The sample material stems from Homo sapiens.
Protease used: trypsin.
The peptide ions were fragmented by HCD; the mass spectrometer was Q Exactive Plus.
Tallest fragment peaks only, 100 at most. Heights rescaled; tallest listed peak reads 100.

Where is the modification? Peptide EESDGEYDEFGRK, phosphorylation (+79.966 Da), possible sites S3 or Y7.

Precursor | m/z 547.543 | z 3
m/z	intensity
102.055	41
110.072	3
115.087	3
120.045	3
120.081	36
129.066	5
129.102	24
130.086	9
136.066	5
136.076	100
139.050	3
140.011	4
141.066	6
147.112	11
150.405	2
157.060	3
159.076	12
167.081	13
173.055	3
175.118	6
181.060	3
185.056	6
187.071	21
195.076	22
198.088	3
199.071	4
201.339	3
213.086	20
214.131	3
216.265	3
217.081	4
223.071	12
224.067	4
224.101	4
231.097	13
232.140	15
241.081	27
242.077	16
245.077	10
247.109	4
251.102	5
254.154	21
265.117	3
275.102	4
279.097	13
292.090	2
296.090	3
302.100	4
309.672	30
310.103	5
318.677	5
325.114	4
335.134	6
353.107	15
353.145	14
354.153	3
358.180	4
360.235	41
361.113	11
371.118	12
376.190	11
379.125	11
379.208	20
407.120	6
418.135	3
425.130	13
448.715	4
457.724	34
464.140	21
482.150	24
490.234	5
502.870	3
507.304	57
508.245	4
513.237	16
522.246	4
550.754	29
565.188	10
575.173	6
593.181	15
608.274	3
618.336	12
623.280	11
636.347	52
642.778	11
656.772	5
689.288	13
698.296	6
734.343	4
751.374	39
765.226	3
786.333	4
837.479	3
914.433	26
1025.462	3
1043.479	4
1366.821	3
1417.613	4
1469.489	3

The observation of y7++ at 457.724, y9++ at 550.754 and y7 at 914.433 is consistent with S3 and inconsistent with Y7. It is on S3, making the peptide EES[Phospho]DGEYDEFGRK.

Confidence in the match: near certain, 99%
Matched peaks: {"y1 +K": 147.112, "y3 +GR": 360.235, "y4 +F": 507.304, "y4++": 254.154, "y5 +E": 636.347, "y5++": 318.677, "y6 +D": 751.374, "y6++": 376.190, "y7 +Y": 914.433, "y7++": 457.724, "y8 +E": 1043.479, "y8++": 522.246, "y9++ +G": 550.754, "y10++ +D": 608.274, "y1-H2O": 129.102, "y1-NH3": 130.086, "y5-H2O": 618.336, "y5-H2O++": 309.672, "y6-NH3": 734.343, "y7-H2O++": 448.715, "y8-H2O": 1025.462, "y8-H2O++": 513.237, "y11-H3PO4++": 642.778, "b2-H2O": 241.081, "a1": 102.055, "a2": 231.097, "int(GE-CO)": 159.076, "int(DG)": 173.055, "int(GE)": 187.071, "int(GR)": 214.131, "int(DE-CO)": 217.081, "int(DE)": 245.077, "int(YD-CO)": 251.102, "int(YD)": 279.097, "int(DGE)": 302.100, "imm(F)": 120.081, "imm(Y)": 136.076}